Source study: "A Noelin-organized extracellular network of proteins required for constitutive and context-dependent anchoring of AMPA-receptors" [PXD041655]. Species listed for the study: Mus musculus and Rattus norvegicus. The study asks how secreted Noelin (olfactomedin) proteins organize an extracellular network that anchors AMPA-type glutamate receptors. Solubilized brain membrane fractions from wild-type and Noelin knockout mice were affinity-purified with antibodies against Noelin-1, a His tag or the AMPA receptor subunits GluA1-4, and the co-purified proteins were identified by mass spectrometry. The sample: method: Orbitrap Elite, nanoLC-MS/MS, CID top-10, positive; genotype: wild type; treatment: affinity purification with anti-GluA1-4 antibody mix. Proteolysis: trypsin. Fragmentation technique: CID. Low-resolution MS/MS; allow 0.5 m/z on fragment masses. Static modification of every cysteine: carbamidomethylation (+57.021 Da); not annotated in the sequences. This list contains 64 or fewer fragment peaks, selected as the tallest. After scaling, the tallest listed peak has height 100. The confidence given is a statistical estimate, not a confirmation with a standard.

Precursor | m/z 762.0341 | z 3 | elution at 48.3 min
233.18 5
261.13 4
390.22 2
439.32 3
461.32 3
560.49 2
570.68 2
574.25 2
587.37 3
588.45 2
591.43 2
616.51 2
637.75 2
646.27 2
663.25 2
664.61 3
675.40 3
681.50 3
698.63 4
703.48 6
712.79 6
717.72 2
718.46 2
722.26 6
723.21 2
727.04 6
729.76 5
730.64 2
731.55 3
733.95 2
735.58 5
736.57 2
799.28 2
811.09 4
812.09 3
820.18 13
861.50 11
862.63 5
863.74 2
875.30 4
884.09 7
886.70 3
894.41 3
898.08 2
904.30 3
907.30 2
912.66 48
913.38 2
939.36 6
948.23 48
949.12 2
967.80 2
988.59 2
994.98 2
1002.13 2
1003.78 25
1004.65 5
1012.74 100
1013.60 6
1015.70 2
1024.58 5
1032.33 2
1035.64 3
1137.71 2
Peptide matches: no reliable match